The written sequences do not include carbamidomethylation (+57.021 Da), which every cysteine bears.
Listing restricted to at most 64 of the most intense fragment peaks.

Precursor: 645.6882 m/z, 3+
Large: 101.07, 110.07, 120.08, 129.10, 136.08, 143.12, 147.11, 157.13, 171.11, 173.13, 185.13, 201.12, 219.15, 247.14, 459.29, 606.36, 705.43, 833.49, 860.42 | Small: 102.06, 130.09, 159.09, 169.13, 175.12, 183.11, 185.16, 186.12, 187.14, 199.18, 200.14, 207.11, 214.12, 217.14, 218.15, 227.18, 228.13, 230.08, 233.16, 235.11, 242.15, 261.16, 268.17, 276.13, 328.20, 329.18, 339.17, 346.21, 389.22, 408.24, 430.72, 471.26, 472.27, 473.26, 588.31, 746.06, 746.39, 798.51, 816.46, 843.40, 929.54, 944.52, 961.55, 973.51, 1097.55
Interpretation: IKNDFQNLQQVFLQAK picked at isotope +1 (0.90)
Calculated mass: 1933.0421 Da; Intensity explained: 49%; Backbone bonds with an ion: 10 of 15; Organism: Homo sapiens; Measured neutral mass: 1934.043 Da (M+1 peak); Residues the ladder does not order: I1-D4, F5-N7
Fragment assignments: 101.07 imm. Q, 120.08 imm. F, 129.10 y1-H2O, 130.09 y1-NH3, 147.11 y1, 200.14 y2-H2O, 201.12 y2-NH3, 218.15 y2, 328.20 y3-H2O, 329.18 y3-NH3, 346.21 y3, 389.22 int FLQ, 430.72 b7(2+), 459.29 y4, 471.26 b4, 606.36 y5, 705.43 y6, 816.46 y7-NH3, 833.49 y7, 843.40 b7-NH3, 860.42 b7, 944.52 y8-NH3, 961.55 y8, 973.51 b8

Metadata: In terms of species, the sample is from Homo sapiens. Experimental condition: method: strong cation exchange fractionation; extract: strong cation exchange peptide fraction; fraction: SCX fraction X. The digest was prepared with trypsin. The fragmentation method was HCD.